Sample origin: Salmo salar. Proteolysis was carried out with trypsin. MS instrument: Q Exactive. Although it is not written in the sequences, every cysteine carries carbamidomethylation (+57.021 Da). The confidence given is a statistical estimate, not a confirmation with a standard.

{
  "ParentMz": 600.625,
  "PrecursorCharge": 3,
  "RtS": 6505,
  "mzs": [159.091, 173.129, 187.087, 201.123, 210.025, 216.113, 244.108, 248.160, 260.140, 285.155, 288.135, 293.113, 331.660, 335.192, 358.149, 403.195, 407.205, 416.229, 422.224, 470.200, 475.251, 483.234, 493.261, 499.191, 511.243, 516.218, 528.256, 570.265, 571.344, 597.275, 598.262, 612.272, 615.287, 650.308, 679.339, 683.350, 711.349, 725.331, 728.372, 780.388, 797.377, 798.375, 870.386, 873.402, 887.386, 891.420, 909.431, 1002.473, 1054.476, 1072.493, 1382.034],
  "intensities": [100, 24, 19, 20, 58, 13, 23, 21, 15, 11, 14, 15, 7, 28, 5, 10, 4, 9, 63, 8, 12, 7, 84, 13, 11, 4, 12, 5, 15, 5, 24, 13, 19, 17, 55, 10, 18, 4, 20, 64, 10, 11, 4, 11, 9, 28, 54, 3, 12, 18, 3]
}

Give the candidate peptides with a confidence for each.
VTGWGNLYETWASSTK, 99%

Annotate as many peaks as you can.
173.129 a2, 201.123 b2, 216.113 int GW-CO, 244.108 int GW, 248.160 y2, 260.140 int TW-CO, 285.155 int GNL, 288.135 int TW, 293.113 int YE, 331.660 y6-NH3^2+, 335.192 y3, 358.149 int WGN, 422.224 y4, 475.251 y5-H2O, 483.234 b5-H2O, 493.261 y5, 597.275 b6-H2O, 598.262 b6-NH3, 615.287 b6, 650.308 y11^2+, 679.339 y6, 711.349 b7-NH3, 728.372 b7, 780.388 y7, 909.431 y8, 1002.473 b9-H2O, 1054.476 y9-H2O, 1072.493 y9

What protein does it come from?
Prothrombin (LOC106587117, A0A1S3PSI5), residues 498 to 513.

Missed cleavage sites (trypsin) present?
No site was missed.